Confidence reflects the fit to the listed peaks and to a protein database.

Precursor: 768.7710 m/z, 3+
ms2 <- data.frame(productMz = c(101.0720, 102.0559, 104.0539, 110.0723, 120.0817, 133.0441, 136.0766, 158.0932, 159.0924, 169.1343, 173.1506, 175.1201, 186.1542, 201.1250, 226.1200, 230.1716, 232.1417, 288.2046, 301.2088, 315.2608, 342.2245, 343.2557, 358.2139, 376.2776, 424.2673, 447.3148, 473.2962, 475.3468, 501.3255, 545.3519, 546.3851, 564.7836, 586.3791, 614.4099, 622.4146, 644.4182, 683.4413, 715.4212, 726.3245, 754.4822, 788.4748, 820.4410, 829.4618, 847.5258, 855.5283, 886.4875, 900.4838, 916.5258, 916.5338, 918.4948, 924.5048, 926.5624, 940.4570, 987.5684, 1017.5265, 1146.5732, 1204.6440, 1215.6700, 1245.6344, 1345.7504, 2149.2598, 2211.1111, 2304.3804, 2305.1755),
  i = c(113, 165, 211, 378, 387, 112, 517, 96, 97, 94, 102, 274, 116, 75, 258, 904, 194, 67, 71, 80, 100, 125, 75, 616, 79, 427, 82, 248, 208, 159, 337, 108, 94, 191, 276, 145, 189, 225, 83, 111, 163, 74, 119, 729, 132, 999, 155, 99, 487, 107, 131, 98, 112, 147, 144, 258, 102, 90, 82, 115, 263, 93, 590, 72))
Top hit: (tmt)-AATLENGMEVLVPQFVK(tmt) [firm]
PTMs: a TMT 6/10/11-plex tag on the N-terminus and a TMT 6/10/11-plex tag on K17
Formula: C99[13C]8H176N22[15N]2O29S
Monoisotopic mass: 2303.2965 Da
Error: -2.3 ppm
Share of listed intensity explained: 44%
Protein match: Elongation factor P (efp1, Q0K9N0)
Organism: Cupriavidus necator
Neutral mass: 2303.291 Da
Residues whose order the peaks leave open: A2-T3, L11-V12, P13-Q14
Labelled peaks:
- 101.0720: immonium Q
- 102.0559: immonium E
- 104.0539: immonium M
- 120.0817: immonium F
- 230.1716: whole tag
- 301.2088: b1
- 376.2776: y1
- 424.2673: y5^2
- 473.2962: b3
- 475.3468: y2
- 586.3791: b4
- 622.4146: y3
- 715.4212: b5
- 829.4618: b6
- 847.5258: y5
- 886.4875: b7
- 916.5258: y14^2
- 1017.5265: b8
- 1146.5732: b9
- 1245.6344: b10

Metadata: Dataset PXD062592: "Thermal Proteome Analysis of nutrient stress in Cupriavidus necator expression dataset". The sample was taken from Cupriavidus necator H16. Conditions of this sample: strain: H16; material: cells. Cleavage enzyme: trypsin. Instrument of acquisition: Q Exactive. Where isotope peaks gave a fragment's charge, it was converted to its singly charged m/z.